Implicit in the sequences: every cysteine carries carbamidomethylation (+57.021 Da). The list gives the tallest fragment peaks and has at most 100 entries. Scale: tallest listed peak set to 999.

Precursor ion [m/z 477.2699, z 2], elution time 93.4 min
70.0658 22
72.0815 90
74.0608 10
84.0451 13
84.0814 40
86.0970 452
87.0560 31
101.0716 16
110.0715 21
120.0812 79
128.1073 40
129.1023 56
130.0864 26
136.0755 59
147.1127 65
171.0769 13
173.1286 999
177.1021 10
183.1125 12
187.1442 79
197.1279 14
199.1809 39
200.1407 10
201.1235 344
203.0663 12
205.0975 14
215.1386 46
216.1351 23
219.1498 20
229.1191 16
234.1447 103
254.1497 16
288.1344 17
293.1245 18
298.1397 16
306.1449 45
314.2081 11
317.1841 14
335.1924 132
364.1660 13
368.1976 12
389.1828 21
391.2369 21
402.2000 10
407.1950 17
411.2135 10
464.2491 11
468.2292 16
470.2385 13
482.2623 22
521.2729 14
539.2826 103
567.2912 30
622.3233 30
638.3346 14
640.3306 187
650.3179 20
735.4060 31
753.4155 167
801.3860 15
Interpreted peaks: {"y1": 147.1127, "y2": 234.1447, "y3": 335.1924, "y4": 482.2623, "y5": 539.2826, "y6": 640.3306, "y7": 753.4155, "b2": 201.1235, "b3": 314.2081, "y1-H2O": 129.1023, "y1-NH3": 130.0864, "y2-H2O": 216.1351, "y3-H2O": 317.1841, "y4-H2O": 464.2491, "y5-H2O": 521.2729, "y6-H2O": 622.3233, "y7-H2O": 735.4060, "b2-H2O": 183.1125, "a2": 173.1286, "int. GF-CO": 177.1021, "int. LT-CO": 187.1442, "int. LT-H2O": 197.1279, "int. GF": 205.0975, "int. LT": 215.1386, "int. TGF-H2O": 288.1344, "int. TGF": 306.1449, "int. TGFT": 407.1950, "immonium T": 74.0608, "immonium K-NH3": 84.0814, "immonium L/I": 86.0970, "immonium F": 120.0812}
Top hit: SLLTGFTSK
Estimated confidence: secure
Molecular formula: C43H72N10O14
Monoisotopic mass: 952.5229 Da
Matched intensity: 83%
Bonds covered: 7 of 8
Protein match: Succinate dehydrogenase [ubiquinone] iron-sulfur subunit, mitochondrial (sdhb-1, Q09545)
Protein positions: 282-290
Species: Caenorhabditis elegans
Order not fixed by the main ion series: S1-L2

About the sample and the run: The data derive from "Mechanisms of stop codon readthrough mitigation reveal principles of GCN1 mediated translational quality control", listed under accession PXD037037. The study covers Caenorhabditis elegans and Homo sapiens. The digesting enzyme was trypsin. MS instrument: Q Exactive HF | fragmentation: HCD.